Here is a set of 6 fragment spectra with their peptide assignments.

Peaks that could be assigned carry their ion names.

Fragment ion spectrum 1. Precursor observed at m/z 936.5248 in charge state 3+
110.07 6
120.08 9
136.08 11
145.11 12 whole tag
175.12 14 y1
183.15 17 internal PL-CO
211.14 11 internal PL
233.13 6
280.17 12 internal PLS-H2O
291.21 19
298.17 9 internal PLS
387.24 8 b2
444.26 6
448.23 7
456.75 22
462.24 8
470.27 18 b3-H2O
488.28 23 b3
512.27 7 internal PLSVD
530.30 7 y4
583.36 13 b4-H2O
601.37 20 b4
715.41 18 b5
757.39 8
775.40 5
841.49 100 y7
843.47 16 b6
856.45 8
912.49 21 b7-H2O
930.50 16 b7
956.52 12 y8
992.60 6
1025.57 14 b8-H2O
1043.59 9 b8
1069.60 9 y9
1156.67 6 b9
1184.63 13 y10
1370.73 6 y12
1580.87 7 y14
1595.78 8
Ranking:
1) [iTRAQ4plex]-EITINQSLLAPLSVDIDPTIQQVR, probability 99%
Elemental formula: C121[13C]3H211N32[15N]O40
Matched intensity: 77%
Backbone bonds with an ion: 16 of 23

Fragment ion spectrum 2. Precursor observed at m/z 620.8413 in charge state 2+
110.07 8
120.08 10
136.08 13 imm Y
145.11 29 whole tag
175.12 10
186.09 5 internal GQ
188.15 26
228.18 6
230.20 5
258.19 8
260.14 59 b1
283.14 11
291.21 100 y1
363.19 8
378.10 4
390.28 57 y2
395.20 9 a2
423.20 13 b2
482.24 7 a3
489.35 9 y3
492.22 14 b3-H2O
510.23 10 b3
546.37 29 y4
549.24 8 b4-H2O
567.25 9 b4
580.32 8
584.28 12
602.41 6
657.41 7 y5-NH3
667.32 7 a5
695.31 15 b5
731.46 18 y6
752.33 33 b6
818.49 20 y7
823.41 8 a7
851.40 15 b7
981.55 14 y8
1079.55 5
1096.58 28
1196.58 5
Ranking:
1) [iTRAQ4plex]-DYSGQGVVK[iTRAQ4plex], probability 99%
Elemental formula: C49[13C]6H89N13[15N]2O17
Matched intensity: 76%
Backbone bonds with an ion: 8 of 8

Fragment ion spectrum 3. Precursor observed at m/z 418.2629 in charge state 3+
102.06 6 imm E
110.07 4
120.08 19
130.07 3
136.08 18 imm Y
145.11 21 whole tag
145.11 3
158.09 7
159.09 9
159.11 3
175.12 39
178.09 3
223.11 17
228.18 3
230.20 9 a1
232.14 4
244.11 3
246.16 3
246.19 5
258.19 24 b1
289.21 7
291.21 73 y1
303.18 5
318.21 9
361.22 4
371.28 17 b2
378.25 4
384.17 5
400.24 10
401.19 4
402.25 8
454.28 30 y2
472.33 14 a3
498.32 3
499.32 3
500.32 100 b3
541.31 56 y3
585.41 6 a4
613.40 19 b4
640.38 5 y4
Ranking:
1) [iTRAQ4plex]-LLEIVSYK[iTRAQ4plex], probability 99%
Elemental formula: C54[13C]6H101N11[15N]2O15
Matched intensity: 68%
Backbone bonds with an ion: 7 of 7

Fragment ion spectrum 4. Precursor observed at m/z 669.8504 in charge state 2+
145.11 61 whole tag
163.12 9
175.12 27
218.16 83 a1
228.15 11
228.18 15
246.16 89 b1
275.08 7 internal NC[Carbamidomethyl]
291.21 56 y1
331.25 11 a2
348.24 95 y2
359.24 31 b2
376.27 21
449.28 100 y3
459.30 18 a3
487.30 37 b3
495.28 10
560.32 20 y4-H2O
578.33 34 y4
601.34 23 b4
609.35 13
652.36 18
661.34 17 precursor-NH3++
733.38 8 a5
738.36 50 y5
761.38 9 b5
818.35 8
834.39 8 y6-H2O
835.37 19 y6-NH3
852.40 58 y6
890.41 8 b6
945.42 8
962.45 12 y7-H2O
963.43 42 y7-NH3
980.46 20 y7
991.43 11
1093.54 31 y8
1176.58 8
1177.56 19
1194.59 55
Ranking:
1) [iTRAQ4plex]-TLQNC[Carbamidomethyl]ETGK[iTRAQ4plex], probability 99%
Elemental formula: C49[13C]6H95N15[15N]2O19S
Matched intensity: 80%
Backbone bonds with an ion: 8 of 8

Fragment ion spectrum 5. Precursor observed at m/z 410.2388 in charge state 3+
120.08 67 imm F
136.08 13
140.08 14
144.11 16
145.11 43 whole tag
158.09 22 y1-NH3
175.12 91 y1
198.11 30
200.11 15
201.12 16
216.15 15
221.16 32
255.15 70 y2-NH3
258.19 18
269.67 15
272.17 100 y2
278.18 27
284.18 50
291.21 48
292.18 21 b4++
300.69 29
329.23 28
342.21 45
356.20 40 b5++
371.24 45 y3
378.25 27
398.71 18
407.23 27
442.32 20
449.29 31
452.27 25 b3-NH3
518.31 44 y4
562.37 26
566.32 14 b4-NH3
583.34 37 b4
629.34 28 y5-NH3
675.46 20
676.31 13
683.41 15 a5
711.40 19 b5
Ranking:
1) [iTRAQ4plex]-RPANQFVPR, probability 99%
Elemental formula: C52[13C]3H89N18[15N]O13
Matched intensity: 53%
Backbone bonds with an ion: 5 of 8

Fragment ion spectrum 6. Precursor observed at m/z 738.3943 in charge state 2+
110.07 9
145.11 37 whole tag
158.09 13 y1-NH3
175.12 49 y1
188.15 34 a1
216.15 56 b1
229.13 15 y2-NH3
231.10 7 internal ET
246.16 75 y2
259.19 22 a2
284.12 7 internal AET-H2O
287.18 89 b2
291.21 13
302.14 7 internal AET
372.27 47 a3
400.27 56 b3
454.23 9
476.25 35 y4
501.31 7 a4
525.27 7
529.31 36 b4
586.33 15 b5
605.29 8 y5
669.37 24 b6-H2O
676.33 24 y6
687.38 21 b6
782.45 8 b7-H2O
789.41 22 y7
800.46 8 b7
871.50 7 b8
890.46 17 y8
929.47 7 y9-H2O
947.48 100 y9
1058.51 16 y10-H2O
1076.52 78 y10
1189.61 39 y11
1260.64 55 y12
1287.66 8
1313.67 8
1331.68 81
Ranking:
1) [iTRAQ4plex]-AALEGTLAETEAR, probability 99%
Elemental formula: C59[13C]3H106N17[15N]O23
Matched intensity: 89%
Backbone bonds with an ion: 11 of 12

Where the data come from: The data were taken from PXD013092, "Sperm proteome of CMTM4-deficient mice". The sample originates from Mus musculus. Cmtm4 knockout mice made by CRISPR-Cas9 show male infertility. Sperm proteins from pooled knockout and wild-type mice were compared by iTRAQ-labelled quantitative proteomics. Sample conditions: material: sperm; itraq mix: Cmtm4 knockout and wild type. Proteolysis: trypsin. Instrument used: Q Exactive.